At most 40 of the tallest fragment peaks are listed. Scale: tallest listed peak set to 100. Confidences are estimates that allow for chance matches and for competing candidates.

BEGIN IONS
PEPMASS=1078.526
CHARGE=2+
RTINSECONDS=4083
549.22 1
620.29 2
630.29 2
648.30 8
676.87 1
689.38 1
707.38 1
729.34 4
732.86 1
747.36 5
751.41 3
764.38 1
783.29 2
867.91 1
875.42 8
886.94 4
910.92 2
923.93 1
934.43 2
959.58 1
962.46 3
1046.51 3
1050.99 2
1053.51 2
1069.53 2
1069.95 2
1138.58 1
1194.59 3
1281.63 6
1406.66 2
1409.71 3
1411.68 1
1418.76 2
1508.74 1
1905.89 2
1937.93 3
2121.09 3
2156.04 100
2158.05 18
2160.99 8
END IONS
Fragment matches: {"630.29": "b7-H2O", "648.30": "b7", "729.34": "b8-H2O", "747.36": "b8", "751.41": "y7", "875.42": "b9", "962.46": "b10", "1069.53": "precursor-H2O++", "1194.59": "y12", "1281.63": "y13", "1409.71": "y14", "1508.74": "y15", "1905.89": "b20-NH3", "1937.93": "y20", "2156.04": "precursor"}
Hits: {"FADGSAVVQSGDTAVM[+15.9949]VTAVSK": 0.90}
Molecular formula: C91H150N24O34S
Matched intensity: 70%
Backbone bonds with an ion: 6 of 21
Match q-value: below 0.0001
Organism: Homo sapiens
Measured neutral mass: 2155.037 Da

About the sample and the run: Sample species: Homo sapiens. Sample conditions: material: esophageal biopsy. Digestion of the proteins employed trypsin. Spectrometer: timsTOF Pro 2.